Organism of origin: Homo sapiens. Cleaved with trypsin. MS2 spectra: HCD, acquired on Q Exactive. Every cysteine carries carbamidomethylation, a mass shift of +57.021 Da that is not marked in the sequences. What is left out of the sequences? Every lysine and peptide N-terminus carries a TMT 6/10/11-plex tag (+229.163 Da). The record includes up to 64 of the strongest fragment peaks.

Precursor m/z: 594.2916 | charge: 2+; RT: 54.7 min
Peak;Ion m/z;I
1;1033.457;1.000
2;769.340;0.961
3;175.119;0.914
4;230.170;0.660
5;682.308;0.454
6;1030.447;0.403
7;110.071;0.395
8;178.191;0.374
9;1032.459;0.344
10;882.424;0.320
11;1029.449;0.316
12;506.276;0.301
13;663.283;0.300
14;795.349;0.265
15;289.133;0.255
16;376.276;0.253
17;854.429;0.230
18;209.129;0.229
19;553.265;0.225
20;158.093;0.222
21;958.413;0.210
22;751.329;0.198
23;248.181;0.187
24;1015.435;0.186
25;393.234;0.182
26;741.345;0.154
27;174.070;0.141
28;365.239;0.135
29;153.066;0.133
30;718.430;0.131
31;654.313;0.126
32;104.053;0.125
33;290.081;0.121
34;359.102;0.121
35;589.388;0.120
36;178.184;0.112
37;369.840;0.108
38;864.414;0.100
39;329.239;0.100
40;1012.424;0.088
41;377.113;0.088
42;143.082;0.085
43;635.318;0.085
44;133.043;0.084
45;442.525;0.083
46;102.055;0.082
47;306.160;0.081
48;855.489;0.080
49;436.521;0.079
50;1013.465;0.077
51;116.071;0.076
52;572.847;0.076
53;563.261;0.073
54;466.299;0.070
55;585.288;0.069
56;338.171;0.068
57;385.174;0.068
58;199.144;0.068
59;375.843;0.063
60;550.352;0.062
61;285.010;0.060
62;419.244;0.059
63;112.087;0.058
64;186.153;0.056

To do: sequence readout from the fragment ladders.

Precursor: m/z 594.2916; charge: 2+; neutral mass: 1186.569 Da.

The y ladder begins at 19.018 (water plus a proton) and is read from the C-terminus:
y1 175.119: +156.101 = R
y2 306.160: +131.041 = M
y3 419.244: +113.084 = L/I
y4 506.276: +87.032 = S
y5 635.318: +129.042 = E
y6 795.349: +160.031 = C(+57.02)
Subtract the last y ion from the whole peptide (MH+): 392.23 = Y with the terminal +229.16

b ions: N-terminus first, starting mass one proton (1.007):
b1 393.234: +392.227 = Y with the terminal +229.16
b2 553.265: +160.031 = C(+57.02)
b3 682.308: +129.043 = E
b4 769.340: +87.032 = S
b5 882.424: +113.084 = L/I
b6 1013.465: +131.041 = M
Delta (MH+ - H2O - last b): 156.10 = R

This spectrum was matched to YCESIMR, which has a computed mass of 1186.568 Da. Telling L from I takes more than these masses.

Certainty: very strong, 99%
Fragment ions:
imm E: 102.055
imm M: 104.053
imm R-17: 112.087
imm C(cam): 133.043
y1-17: 158.093
y1: 175.119
cleaved tag: 230.170
y2-17: 289.133
y2: 306.160
int. CES-18: 359.102
a1: 365.239
int. CES: 377.113
b1: 393.234
y3: 419.244
y4: 506.276
b2: 553.265
p-18^2+: 585.288
y5: 635.318
a3: 654.313
b3: 682.308
a4: 741.345
b4-18: 751.329
b4: 769.340
y6: 795.349
a5: 854.429
b5-18: 864.414
b5: 882.424
b6: 1013.465